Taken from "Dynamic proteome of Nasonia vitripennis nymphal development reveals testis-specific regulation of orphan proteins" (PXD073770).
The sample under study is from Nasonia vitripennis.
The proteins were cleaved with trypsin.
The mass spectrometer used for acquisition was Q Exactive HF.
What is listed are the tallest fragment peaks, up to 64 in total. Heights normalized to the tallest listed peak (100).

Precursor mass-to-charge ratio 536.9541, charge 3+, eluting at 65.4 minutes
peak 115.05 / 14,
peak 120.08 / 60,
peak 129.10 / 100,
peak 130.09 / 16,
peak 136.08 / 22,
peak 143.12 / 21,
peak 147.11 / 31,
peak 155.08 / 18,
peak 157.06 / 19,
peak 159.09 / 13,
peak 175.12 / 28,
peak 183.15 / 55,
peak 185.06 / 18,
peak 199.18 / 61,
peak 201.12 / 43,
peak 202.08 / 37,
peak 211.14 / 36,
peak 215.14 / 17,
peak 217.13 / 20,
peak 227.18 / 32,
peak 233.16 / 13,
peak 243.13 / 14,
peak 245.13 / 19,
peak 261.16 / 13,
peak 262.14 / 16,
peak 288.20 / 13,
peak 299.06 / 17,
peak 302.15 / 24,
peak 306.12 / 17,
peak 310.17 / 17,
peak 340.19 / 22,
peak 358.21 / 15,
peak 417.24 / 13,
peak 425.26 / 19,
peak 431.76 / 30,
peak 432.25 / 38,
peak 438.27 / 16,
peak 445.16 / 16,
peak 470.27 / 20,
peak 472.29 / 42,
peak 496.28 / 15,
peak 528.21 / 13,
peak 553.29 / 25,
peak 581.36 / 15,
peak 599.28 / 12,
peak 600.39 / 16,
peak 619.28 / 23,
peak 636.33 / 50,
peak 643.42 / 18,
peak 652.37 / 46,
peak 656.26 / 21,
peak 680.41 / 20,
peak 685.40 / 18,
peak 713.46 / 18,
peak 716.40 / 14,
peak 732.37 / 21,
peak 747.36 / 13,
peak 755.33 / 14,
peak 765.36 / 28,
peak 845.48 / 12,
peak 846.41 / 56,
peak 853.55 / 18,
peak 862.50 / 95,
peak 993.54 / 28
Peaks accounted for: 147.11 (y1+); 310.17 (y2+); 438.27 (y3+); 553.29 (y4+); 652.37 (y5+); 862.50 (y7+); 431.76 (y7++); 993.54 (y8+); 202.08 (b2+); 129.10 (y1-H2O+); 130.09 (y1-NH3+); 845.48 (y7-NH3+); 185.06 (b2-NH3+); 599.28 (b6-NH3+); 302.15 (internal-GPF); 358.21 (internal-PFI); 716.40 (internal-PIVDKY); 120.08 (Imm-F); 136.08 (Imm-Y)
Call: SNGPFIMPIVDKYK (99%)
Mods: none | Molecular formula: C75H117N17O20S | Calculated mass: 1607.8382 Da | Precursor mass error: +1.4 ppm | Explained intensity: 37% | Bonds covered: 8 of 13 | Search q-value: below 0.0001 | Precursor neutral mass: 1607.840 Da | Residues the ladder does not order: S1-N2, G3-I6, P8-I9